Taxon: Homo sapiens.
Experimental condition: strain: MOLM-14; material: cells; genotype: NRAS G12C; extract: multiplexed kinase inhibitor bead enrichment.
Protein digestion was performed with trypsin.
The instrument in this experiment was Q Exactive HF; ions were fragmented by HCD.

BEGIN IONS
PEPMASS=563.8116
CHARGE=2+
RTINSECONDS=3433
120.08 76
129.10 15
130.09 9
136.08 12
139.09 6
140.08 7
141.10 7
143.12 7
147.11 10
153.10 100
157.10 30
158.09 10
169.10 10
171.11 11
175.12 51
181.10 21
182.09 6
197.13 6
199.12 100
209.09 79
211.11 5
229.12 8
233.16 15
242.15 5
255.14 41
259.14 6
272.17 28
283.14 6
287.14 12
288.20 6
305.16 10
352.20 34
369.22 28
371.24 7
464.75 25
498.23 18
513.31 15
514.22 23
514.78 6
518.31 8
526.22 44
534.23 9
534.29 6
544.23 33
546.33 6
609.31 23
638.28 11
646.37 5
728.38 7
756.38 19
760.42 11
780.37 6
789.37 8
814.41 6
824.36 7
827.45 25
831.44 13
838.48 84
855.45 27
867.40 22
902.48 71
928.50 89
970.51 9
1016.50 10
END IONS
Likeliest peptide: (ac)-RPANQFVPR - fairly high, 85%
Formula: C50H79N17O13
Calculated monoisotopic mass: 1125.6043 Da
Precursor error: +3.8 ppm
Protein match: Casein kinase II subunit beta (CSNK2B, P67870)
Measured neutral mass: 1125.609 Da
Marked peaks: 199.12 -> b1 | 928.50 -> y8 | 120.08 -> immonium F | 175.12 -> y1 | 255.14 -> y2-NH3 | 272.17 -> y2 | 855.45 -> b7 | 827.45 -> a7 | 464.75 -> y8 2+ | 609.31 -> b5 | 756.38 -> b6 | 831.44 -> y7 | 158.09 -> y1-NH3 | 305.16 -> b5 2+ | 518.31 -> y4 | 371.24 -> y3 | 728.38 -> a6 | 283.14 -> int(PAN) | 646.37 -> y5